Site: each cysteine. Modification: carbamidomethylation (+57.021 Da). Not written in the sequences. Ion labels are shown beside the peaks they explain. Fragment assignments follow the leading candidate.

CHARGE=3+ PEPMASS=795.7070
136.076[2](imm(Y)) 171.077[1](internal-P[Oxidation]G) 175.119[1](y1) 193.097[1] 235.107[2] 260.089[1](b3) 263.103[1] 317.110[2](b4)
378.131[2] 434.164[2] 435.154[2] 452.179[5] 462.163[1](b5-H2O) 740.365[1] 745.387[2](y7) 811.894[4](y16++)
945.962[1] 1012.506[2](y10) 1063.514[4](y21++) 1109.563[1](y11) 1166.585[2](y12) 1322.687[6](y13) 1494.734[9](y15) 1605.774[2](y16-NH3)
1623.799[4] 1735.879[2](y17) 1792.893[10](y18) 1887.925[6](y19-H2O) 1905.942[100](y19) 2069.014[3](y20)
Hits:
- GSDGYP[Oxidation]GLQGDRGPP[Oxidation]GPP[Oxidation]GLTGER [70%]

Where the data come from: The study covers Spodoptera frugiperda and Trichoplusia ni. Sample details: strain: High Five; material: cells; extract: tryptic peptides, high pH reversed-phase prefractionated; method: MaxQuant Andromeda peak list, HCD FTMS. The peptides come from proteins digested with trypsin. Peaks come from MaxQuant's processed lists, in which most multiply charged fragments are given as 1+.